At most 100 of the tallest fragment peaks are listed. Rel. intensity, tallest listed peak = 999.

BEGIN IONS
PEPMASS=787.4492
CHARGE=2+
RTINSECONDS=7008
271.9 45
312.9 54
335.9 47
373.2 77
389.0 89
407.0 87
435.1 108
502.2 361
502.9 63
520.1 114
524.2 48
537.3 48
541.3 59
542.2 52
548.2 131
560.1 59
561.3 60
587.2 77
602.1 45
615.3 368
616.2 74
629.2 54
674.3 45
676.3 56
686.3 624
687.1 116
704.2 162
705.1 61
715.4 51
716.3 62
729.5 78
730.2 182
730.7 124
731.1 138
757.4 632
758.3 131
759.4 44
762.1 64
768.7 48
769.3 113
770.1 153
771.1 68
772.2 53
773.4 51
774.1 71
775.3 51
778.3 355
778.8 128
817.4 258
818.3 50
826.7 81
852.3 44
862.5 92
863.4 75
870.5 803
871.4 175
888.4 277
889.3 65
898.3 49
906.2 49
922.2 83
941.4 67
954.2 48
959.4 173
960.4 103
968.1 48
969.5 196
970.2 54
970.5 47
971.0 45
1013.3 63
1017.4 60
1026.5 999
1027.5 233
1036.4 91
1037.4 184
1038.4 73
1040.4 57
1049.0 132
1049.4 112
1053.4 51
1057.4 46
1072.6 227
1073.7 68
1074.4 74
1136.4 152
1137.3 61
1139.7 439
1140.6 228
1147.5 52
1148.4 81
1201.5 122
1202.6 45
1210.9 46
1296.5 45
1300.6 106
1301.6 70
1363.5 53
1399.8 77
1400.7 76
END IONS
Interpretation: YDGVLGVLAALEVVR - 65%; YDGVLGVLAAIEVVR - 30%
I/L variants: identical fragment masses.
Identified fragments (top candidate): b3 335.9, y3 373.2, a4 407.0, b4 435.1, y4 502.2, a5 520.1, b5 548.2, b6-H2O 587.2, y5 615.3, y5 13C 616.2, a7 676.3, y6 686.3, b7 704.2, b7 13C 705.1, y7 757.4, y7 13C 758.3, parent-H2O(2+) 778.3, b8 817.4, b8 13C 818.3, y8 870.5, y8 13C 871.4, b9 888.4, b9 13C 889.3, b10-H2O 941.4, b10 959.4, b10 13C 960.4, y9 969.5, y10 1026.5, y10 13C 1027.5, b11 1072.6, b11 13C 1073.7, y11 1139.7, y11 13C 1140.6, b12 1201.5, b12 13C 1202.6, b13 1300.6, b13 13C 1301.6, b14 1399.8, b14 13C 1400.7

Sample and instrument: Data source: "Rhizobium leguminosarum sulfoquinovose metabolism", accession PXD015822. Species: Rhizobium cf. leguminosarum. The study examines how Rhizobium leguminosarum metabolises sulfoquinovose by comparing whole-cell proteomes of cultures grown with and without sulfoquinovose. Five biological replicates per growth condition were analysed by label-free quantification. Experimental condition: material: whole cell lysate; treatment: sulfoquinovose. Proteins were cut into peptides with trypsin. Measured on LTQ Orbitrap Elite (CID). Fragments were measured at unit resolution, so match them within 0.5 m/z.